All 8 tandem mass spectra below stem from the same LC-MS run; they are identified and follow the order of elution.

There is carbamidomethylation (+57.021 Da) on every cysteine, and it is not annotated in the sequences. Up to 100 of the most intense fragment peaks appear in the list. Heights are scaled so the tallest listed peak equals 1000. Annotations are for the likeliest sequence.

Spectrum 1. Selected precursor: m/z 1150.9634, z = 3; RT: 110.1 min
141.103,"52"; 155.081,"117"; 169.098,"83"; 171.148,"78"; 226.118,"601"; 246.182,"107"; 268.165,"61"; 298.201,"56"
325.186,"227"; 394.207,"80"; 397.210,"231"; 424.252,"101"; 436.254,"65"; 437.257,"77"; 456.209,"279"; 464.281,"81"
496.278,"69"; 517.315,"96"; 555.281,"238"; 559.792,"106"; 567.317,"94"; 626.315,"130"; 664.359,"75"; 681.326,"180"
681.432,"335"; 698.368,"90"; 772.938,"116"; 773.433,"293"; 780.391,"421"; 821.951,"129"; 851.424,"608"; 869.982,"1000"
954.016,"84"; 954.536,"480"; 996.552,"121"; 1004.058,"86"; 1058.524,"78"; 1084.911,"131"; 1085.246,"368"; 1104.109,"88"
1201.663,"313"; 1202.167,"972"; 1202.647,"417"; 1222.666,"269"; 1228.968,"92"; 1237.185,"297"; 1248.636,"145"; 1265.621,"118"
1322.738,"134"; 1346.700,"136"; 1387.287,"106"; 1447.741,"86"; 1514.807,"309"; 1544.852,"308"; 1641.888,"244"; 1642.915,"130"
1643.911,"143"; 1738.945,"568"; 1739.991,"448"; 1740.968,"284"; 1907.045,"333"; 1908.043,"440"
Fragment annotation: 246.182 -> y2+ +VK, 681.432 -> y7+, 996.552 -> y10+ +PSM, 1222.666 -> y12+ +PE, 772.938 -> y15++ +PPK, 1738.945 -> y17+ +PP, 869.982 -> y17++, 954.016 -> y19++ +PA, 1201.663 -> y24++, 1237.185 -> y25++ +A, 1084.911 -> y34+++, 424.252 -> b5+, 1544.852 -> b17+, 1641.888 -> b18+ +P, 1907.045 -> b21+ +APP, 1643.911 -> b35-H2O++, 171.148 -> a2+, 226.118 -> PGA internal, 268.165 -> VAP internal, 325.186 -> VPGA internal, 394.207 -> PGAPA internal, 397.210 -> PVAE internal, 436.254 -> PPAAV internal, 456.209 -> PASEA internal, 496.278 -> PVAEV internal, 517.315 -> PPPPK internal, 555.281 -> PASEAV internal, 1085.246 -> y34+++ isotope, 1908.043 -> b21+ isotope
Candidate: VVPGAPASEAVAPVAEVPAPPPPKPEPSMPPAAVVK, probability 90%
Precursor mass error: +1.5 ppm | Cleavages seen: 12 of 35 | Source protein: Hypothetical abductin-like protein (Bd0834, Q6MPL5) | Protein positions: 104-139 | Precursor neutral mass: 3449.868 Da

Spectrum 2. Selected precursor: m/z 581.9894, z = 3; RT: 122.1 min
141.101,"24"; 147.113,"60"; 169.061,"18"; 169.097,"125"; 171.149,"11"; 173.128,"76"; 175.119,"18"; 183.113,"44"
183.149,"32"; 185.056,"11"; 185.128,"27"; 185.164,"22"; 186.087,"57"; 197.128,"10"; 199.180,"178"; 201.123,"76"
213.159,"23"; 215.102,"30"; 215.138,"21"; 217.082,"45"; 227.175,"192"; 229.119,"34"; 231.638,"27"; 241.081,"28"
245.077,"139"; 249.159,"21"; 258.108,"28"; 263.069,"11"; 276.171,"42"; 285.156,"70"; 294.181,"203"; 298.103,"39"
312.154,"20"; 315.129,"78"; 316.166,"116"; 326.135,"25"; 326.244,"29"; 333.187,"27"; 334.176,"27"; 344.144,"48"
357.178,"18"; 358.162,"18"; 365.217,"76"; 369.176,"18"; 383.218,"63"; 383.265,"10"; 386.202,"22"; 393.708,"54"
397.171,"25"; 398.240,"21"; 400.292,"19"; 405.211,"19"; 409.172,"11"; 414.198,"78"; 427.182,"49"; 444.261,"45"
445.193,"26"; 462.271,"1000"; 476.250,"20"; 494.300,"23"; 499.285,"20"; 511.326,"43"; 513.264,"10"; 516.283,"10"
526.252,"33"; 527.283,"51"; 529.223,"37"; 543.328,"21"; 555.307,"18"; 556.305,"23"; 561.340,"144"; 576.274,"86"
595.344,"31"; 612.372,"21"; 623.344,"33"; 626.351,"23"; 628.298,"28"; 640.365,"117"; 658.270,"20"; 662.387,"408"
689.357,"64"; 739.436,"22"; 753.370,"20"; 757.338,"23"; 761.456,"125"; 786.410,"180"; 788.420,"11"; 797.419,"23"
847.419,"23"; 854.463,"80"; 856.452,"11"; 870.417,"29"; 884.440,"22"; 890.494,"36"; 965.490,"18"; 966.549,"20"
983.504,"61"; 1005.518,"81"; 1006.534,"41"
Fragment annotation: 147.113 -> y1+ +K, 294.181 -> y2+ +F, 365.217 -> y3+ +A, 183.113 -> y3++, 462.271 -> y4+ +P, 231.638 -> y4++, 561.340 -> y5+ +V, 662.387 -> y6+ +T, 761.456 -> y7+ +V, 890.494 -> y8+ +E, 1005.518 -> y9+ +D, 227.175 -> b2+ +IL, 326.244 -> b3+ +V, 383.265 -> b4+ +G, 511.326 -> b5+ +Q, 640.365 -> b6+ +E, 739.436 -> b7+ +V, 854.463 -> b8+ +D, 983.504 -> b9+ +E, 276.171 -> y2-H2O+, 444.261 -> y4-H2O+, 494.300 -> b5-NH3+, 623.344 -> b6-NH3+, 965.490 -> b9-H2O+, 199.180 -> a2+, 612.372 -> a6+, 141.101 -> PA-CO internal, 169.097 -> PA internal, 173.128 -> VT-CO internal, 185.164 -> LV-CO internal, 186.087 -> GQ internal, 197.128 -> VP internal, 201.123 -> VT internal, 213.159 -> LV internal, 215.102 -> VD internal, 217.082 -> DE-CO internal, 229.119 -> EV internal, 245.077 -> DE internal, 258.108 -> QE internal, 285.156 -> VGQ internal, 315.129 -> GQE internal, 316.166 -> PAF internal, 326.135 -> EVD-H2O internal, 344.144 -> EVD internal, 357.178 -> QEV internal, 398.240 -> LVGQ internal, 414.198 -> VGQE internal, 445.193 -> DEVT internal
Candidate: ILVGQEVDEVTVPAFK, probability 99%
Precursor mass error: +0.5 ppm | Cleavages seen: 14 of 15 | Source protein: ATP synthase epsilon chain (atpC, Q6MGM8) | Protein positions: 14-29 | Precursor neutral mass: 1742.946 Da

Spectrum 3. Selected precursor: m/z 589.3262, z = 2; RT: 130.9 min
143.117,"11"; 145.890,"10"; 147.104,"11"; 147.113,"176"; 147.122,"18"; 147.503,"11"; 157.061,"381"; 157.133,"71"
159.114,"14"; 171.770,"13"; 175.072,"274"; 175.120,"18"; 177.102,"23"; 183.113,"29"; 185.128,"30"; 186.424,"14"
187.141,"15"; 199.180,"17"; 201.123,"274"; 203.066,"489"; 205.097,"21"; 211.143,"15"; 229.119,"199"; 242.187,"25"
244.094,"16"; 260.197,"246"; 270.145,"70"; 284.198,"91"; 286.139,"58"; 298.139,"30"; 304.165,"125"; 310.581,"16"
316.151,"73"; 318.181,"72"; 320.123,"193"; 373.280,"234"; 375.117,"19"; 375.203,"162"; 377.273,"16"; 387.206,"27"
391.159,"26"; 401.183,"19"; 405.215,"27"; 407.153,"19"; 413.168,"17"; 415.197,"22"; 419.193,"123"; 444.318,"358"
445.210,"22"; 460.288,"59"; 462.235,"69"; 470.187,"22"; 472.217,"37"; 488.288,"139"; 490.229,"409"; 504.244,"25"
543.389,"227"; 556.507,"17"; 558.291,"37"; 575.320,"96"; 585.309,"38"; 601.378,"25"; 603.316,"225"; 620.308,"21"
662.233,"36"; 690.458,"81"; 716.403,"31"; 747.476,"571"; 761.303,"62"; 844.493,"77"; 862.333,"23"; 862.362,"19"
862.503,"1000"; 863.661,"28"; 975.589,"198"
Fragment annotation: 147.113 -> y1+ +K, 260.197 -> y2+ +L, 373.280 -> y3+ +L, 444.318 -> y4+ +A, 543.389 -> y5+ +V, 690.458 -> y6+ +F, 747.476 -> y7+ +G, 862.503 -> y8+ +D, 975.589 -> y9+ +I, 203.066 -> b2+ +SD, 316.151 -> b3+ +I, 242.187 -> y2-H2O+, 844.493 -> y8-H2O+, 298.139 -> b3-H2O+, 413.168 -> b4-H2O+, 470.187 -> b5-H2O+, 175.072 -> a2+, 157.133 -> AL-CO internal, 177.102 -> GF-CO internal, 185.128 -> AL internal, 201.123 -> DI-CO internal, 205.097 -> GF internal, 229.119 -> DI internal, 284.198 -> VAL internal, 286.139 -> IDG internal, 304.165 -> GFV internal, 318.181 -> FVA internal, 320.123 -> DGF internal, 375.203 -> GFVA internal, 419.193 -> DGFV internal
Candidate: SDIDGFVALLK, probability 99%
Precursor mass error: -1.0 ppm | Cleavages seen: 9 of 10 | Source protein: Threonine aldolase (B9G79_09990, A0A1Z3N8S8) | Protein positions: 327-337 | Precursor neutral mass: 1176.638 Da

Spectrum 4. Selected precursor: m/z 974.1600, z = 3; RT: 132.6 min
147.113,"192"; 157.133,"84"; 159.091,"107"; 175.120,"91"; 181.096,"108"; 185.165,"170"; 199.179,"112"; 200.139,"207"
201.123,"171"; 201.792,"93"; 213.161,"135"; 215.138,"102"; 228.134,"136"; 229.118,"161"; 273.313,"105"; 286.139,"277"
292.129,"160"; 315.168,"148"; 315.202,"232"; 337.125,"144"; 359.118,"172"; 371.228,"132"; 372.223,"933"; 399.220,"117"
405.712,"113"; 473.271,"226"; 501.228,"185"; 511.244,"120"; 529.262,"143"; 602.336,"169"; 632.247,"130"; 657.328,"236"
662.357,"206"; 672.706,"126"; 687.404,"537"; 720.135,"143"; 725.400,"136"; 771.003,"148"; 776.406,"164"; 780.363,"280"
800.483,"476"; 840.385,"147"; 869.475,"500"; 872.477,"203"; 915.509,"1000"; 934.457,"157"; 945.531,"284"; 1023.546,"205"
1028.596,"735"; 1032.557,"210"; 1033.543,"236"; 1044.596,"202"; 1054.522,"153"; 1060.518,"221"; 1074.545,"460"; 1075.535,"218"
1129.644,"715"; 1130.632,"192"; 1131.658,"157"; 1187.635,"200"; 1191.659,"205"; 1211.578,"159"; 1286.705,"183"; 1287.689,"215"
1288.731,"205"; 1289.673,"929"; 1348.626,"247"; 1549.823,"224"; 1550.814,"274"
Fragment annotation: 147.113 -> y1+ +K, 315.202 -> y3+ +PA, 372.223 -> y4+ +G, 473.271 -> y5+ +T, 687.404 -> y7+ +TL, 800.483 -> y8+ +L, 915.509 -> y9+ +D, 1028.596 -> y10+ +L, 1129.644 -> y11+ +T, 1289.673 -> y12+ +C, 213.161 -> b2+ +IV, 529.262 -> b6+, 869.475 -> b10+, 200.139 -> y2-H2O+, 201.123 -> y2-NH3+, 228.134 -> y5-H2O++, 185.165 -> a2+, 215.138 -> TL internal, 229.118 -> LD internal, 292.129 -> YQ internal, 315.168 -> SGGL internal, 359.118 -> NDE internal
Candidate: IVDSGGLAGVYQNDELCTLDLTLTGPAK, probability 90%
Precursor mass error: +1.6 ppm | Cleavages seen: 13 of 27 | Source protein: CUB domain-containing protein (B9G79_13000, A0A1Z3NAE2) | Protein positions: 332-359 | Precursor neutral mass: 2919.458 Da

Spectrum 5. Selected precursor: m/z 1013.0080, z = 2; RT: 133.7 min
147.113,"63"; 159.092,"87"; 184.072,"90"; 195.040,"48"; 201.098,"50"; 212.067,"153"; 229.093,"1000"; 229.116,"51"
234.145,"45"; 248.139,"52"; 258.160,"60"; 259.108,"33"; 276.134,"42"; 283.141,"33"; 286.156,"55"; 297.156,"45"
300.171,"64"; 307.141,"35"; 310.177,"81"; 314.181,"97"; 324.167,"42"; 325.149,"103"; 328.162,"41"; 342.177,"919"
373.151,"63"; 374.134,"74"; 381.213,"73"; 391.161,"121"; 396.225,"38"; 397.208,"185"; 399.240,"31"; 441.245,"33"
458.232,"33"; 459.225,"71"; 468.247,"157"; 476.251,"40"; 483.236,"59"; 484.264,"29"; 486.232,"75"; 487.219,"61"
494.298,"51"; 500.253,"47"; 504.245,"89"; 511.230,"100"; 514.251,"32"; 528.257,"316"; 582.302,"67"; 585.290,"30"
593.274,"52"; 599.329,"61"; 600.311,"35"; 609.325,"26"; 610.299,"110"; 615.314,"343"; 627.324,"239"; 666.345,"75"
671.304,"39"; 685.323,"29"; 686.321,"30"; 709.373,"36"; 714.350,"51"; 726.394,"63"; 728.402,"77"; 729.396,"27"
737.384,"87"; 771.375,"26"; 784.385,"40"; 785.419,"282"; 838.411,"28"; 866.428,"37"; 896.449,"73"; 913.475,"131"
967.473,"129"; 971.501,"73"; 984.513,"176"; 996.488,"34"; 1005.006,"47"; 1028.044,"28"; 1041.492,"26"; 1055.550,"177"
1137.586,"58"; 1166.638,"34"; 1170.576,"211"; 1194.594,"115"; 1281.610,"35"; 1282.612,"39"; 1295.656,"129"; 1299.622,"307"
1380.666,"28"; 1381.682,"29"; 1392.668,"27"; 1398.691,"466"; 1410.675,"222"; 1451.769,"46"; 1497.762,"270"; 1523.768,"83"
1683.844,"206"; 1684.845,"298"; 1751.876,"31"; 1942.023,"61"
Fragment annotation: 147.113 -> y1+ +K, 310.177 -> y2+ +Y, 397.208 -> y3+ +S, 468.247 -> y4+ +A, 615.314 -> y5+ +F, 728.402 -> y6+ +I, 785.419 -> y7+ +G, 913.475 -> y8+ +Q, 984.513 -> y9+ +A, 1055.550 -> y10+ +A, 1170.576 -> y11+ +D, 1299.622 -> y12+ +E, 1398.691 -> y13+ +V, 1497.762 -> y14+ +V, 1683.844 -> y15+ +W, 229.093 -> b2+ +NN, 342.177 -> b3+ +I, 528.257 -> b4+ +W, 627.324 -> b5+ +V, 726.394 -> b6+ +V, 1041.492 -> b9+ +EDA, 896.449 -> y8-NH3+, 1281.610 -> y12-H2O+, 1380.666 -> y13-H2O+, 212.067 -> b2-NH3+, 324.167 -> b3-H2O+, 325.149 -> b3-NH3+, 511.230 -> b4-NH3+, 610.299 -> b5-NH3+, 709.373 -> b6-NH3+, 838.411 -> b7-NH3+, 201.098 -> a2+, 314.181 -> a3+, 599.329 -> a5+, 229.116 -> VE internal, 258.160 -> WV-CO internal, 286.156 -> WV internal, 300.171 -> IW internal, 328.162 -> AAQG internal, 399.240 -> IWV internal, 159.092 -> imm. W, 1282.612 -> y12-H2O+ isotope, 1684.845 -> y15+ isotope
Candidate: NNIWVVEDAAQGIFASYK, probability 99%
Precursor mass error: +0.5 ppm | Cleavages seen: 16 of 17 | Source protein: Lipopolysaccharide biosynthesis protein (rffA, Q6MLY2) | Protein positions: 146-163 | Precursor neutral mass: 2024.001 Da

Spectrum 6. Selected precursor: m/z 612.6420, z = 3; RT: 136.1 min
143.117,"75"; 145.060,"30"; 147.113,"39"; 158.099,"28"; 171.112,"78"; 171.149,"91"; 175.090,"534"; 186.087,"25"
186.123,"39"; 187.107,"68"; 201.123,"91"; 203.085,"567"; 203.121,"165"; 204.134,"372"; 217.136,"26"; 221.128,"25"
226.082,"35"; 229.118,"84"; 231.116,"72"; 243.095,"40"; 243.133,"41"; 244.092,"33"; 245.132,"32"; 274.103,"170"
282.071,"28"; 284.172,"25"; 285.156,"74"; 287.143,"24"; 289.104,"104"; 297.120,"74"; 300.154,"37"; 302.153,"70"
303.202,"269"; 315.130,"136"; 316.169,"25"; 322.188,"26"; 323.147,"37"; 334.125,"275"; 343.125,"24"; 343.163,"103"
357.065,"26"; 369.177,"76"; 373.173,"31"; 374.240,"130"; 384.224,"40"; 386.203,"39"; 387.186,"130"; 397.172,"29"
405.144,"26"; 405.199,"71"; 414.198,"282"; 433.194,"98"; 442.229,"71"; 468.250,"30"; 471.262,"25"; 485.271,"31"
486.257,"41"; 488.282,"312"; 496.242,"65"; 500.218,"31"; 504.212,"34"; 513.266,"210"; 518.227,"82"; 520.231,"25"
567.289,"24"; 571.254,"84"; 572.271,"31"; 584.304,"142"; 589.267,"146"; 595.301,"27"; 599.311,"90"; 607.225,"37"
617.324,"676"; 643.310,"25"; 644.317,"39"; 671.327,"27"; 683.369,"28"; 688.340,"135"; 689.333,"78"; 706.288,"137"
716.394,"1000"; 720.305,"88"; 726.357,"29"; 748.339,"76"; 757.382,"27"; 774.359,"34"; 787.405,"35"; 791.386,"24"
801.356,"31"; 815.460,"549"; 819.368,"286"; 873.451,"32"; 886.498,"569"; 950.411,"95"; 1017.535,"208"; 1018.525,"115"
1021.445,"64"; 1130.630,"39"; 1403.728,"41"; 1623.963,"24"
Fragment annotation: 147.113 -> y1+ +K, 204.134 -> y2+ +G, 303.202 -> y3+ +V, 374.240 -> y4+ +A, 488.282 -> y5+ +N, 617.324 -> y6+ +E, 716.394 -> y7+ +V, 815.460 -> y8+ +V, 886.498 -> y9+ +A, 1017.535 -> y10+ +M, 1130.630 -> y11+ +L, 1403.728 -> y14+ +SGE, 203.085 -> b2+ +AM, 334.125 -> b3+ +M, 433.194 -> b4+ +V, 706.288 -> b7+ +SGE, 819.368 -> b8+ +L, 950.411 -> b9+ +M, 1021.445 -> b10+ +A, 186.123 -> y2-H2O+, 187.107 -> y2-NH3+, 599.311 -> y6-H2O+, 801.356 -> b8-H2O+, 175.090 -> a2+, 405.199 -> a4+, 143.117 -> AV-CO internal, 145.060 -> SG internal, 171.112 -> AV internal, 186.087 -> NA internal, 201.123 -> VE-CO internal, 203.121 -> MV-CO internal, 217.136 -> LM-CO internal, 226.082 -> EN-H2O internal, 229.118 -> VE internal, 231.116 -> MV internal, 243.133 -> EL internal, 244.092 -> EN internal, 245.132 -> LM internal, 274.103 -> SGE internal, 285.156 -> NAV internal, 297.120 -> ENA-H2O internal, 300.154 -> GEL internal, 302.153 -> MAV internal, 315.130 -> ENA internal, 316.169 -> LMA internal, 343.163 -> VEN internal, 373.173 -> VSGE internal, 387.186 -> SGEL internal, 414.198 -> VENA internal, 442.229 -> VVEN internal
Candidate: AMMVSGELMAVVENAVGK, probability 99%
Precursor mass error: +2.8 ppm | Cleavages seen: 14 of 17 | Source protein: Histidine ammonia-lyase (B9G79_05545, A0A1Z3N6K1) | Protein positions: 491-508 | Precursor neutral mass: 1834.904 Da

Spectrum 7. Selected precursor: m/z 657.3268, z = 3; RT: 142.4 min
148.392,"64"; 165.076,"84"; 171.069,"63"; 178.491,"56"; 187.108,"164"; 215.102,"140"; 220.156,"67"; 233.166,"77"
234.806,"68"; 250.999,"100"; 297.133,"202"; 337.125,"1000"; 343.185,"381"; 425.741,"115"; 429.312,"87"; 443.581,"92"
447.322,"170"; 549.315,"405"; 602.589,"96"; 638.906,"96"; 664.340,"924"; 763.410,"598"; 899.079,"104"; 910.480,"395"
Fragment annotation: 549.315 -> y4+, 664.340 -> y5+ +D, 763.410 -> y6+ +V, 910.480 -> y7+ +F, 215.102 -> b2+ +DV, 187.108 -> a2+
Candidate: DVENQDVLFFVDNIFR, probability 90%
Precursor mass error: +0.2 ppm | Cleavages seen: 5 of 15 | Source protein: ATP synthase subunit beta (atpD, Q6MGM7) | Protein positions: 238-253 | Precursor neutral mass: 1968.959 Da

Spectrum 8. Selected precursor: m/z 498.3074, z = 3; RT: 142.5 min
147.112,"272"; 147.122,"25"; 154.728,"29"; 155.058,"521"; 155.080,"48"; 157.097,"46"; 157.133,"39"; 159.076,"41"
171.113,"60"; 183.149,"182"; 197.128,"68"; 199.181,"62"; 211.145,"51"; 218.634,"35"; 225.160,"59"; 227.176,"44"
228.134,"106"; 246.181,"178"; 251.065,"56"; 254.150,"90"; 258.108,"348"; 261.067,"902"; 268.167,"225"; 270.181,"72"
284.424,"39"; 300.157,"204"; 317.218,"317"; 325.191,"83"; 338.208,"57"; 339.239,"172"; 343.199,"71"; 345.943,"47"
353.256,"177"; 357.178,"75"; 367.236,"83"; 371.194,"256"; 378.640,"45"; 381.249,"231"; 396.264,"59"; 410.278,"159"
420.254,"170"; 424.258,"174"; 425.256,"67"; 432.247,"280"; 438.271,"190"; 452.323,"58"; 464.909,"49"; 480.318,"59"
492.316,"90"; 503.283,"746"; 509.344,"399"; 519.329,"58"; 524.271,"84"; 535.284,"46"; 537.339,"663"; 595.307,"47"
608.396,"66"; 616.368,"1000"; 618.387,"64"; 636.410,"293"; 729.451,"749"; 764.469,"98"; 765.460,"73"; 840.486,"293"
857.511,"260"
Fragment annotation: 147.112 -> y1+ +K, 246.181 -> y2+ +V, 317.218 -> y3+ +A, 432.247 -> y4+ +D, 503.283 -> y5+ +A, 616.368 -> y6+ +L, 729.451 -> y7+ +L, 857.511 -> y8+ +Q, 157.097 -> b2+ +VG, 254.150 -> b3+ +P, 367.236 -> b4+ +L, 424.258 -> b5+ +G, 537.339 -> b6+ +L, 636.410 -> b7+ +V, 764.469 -> b8+ +Q, 840.486 -> y8-NH3+, 420.254 -> y8-H2O++, 519.329 -> b6-H2O+, 339.239 -> a4+, 396.264 -> a5+, 509.344 -> a6+, 155.080 -> GP internal, 171.113 -> LG internal, 183.149 -> PL-CO internal, 199.181 -> LL-CO internal, 211.145 -> PL internal, 227.176 -> LL internal, 228.134 -> VQ internal, 258.108 -> ADA internal, 268.167 -> GPL internal, 270.181 -> GLV internal, 300.157 -> LAD internal, 357.178 -> ADAV internal, 371.194 -> LADA internal, 381.249 -> PLGL internal, 480.318 -> PLGLV internal
Candidate: VGPLGLVQLLADAVK, probability 99%
Precursor mass error: -1.4 ppm | Cleavages seen: 13 of 14 | Source protein: NADH-quinone oxidoreductase subunit H (nuoH, Q6MGN3) | Protein positions: 51-65 | Precursor neutral mass: 1491.900 Da

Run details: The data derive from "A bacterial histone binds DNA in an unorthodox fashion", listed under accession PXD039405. The sample: organism: Bdellovibrio bacteriovorus; material: cells; extract: whole cell extract; method: Q Exactive, HCD, 120 min gradient. The digesting enzyme was trypsin. The spectra were recorded with HCD fragmentation.